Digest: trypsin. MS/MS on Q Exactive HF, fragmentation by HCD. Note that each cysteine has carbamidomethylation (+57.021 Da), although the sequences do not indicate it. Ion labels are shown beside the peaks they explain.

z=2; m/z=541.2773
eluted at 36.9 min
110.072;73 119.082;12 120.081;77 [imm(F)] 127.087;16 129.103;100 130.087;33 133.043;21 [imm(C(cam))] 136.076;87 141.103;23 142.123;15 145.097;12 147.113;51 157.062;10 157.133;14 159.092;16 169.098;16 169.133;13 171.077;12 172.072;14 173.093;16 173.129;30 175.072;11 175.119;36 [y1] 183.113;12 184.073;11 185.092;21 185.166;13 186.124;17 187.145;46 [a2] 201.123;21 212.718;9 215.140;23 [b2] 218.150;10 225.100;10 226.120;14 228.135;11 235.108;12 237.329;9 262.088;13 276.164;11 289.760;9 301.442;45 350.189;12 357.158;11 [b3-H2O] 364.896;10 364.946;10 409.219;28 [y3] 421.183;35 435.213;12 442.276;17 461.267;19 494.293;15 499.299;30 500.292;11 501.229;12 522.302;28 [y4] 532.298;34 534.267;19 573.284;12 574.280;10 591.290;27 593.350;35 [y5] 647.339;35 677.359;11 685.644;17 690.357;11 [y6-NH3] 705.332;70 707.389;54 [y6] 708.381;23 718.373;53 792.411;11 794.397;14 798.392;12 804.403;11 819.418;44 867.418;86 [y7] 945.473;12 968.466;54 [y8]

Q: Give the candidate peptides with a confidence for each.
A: ITCNALFSR - high

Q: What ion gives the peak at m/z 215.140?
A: m/z 215.140 corresponds to b2, i.e. the first 2 residues (IT), charge 1+.

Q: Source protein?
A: glucuronosyltransferase (ugt2a1, A0A8M1NX95), residues 129 to 137.

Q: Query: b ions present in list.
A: b2.

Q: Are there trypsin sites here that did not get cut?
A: Zero.